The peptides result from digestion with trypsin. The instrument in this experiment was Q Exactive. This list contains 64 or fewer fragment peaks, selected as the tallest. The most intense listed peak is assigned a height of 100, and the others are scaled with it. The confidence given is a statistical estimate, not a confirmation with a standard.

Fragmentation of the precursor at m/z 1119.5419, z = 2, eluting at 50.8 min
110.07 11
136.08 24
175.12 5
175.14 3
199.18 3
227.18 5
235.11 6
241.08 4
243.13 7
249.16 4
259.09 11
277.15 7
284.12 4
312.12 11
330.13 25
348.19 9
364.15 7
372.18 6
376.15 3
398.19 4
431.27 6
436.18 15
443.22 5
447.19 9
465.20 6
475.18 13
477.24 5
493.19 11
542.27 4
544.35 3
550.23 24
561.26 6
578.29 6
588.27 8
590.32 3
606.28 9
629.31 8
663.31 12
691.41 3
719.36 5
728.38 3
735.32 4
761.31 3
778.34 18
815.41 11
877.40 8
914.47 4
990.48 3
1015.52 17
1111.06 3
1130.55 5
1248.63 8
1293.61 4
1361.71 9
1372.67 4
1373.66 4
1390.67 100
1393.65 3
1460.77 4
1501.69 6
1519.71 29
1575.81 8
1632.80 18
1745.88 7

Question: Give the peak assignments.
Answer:
| m/z | ion |
|---|---|
| 175.12 | y1 +R |
| 542.27 | y4 +GFY |
| 629.31 | y5 +S |
| 728.38 | y6 +V |
| 815.41 | y7 +S |
| 914.47 | y8 +V |
| 1015.52 | y9 +T |
| 1130.55 | y10 +D |
| 1293.61 | y11 +Y |
| 1390.67 | y12 +P |
| 1519.71 | y13 +E |
| 1632.80 | y14 +L |
| 1745.88 | y15 +L |
| 259.09 | b2 +EE |
| 330.13 | b3 +A |
| 493.19 | b4 +Y |
| 606.28 | b5 +L |
| 719.36 | b6 +L |
| 1372.67 | y12-H2O |
| 1501.69 | y13-H2O |
| 241.08 | b2-H2O |
| 312.12 | b3-H2O |
| 475.18 | b4-H2O |
| 588.27 | b5-H2O |
| 465.20 | a4 |
| 578.29 | a5 |
| 199.18 | int LL-CO |
| 227.18 | int LL |
| 235.11 | int AY |
| 243.13 | int LE |
| 249.16 | int YL-CO |
| 277.15 | int YL |
| 348.19 | int AYL |
| 364.15 | int EAY |
| 376.15 | int PYD |
| 136.08 | imm(Y) |
| 1373.66 | y12-H2O isotope |

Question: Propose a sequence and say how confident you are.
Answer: EEAYLLEPYDTVSVSGFYR
How sure: very high

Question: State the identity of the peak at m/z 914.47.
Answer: m/z 914.47 is due to y8, that is, the last 8 residues (VSVSGFYR), charge 1+.

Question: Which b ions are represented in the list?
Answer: b2, b3, b4, b5 and b6.

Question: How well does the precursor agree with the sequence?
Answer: Compared with the calculated m/z (1119.5337), the error amounts to +7.3 ppm.

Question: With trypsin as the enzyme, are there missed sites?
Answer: No missed sites.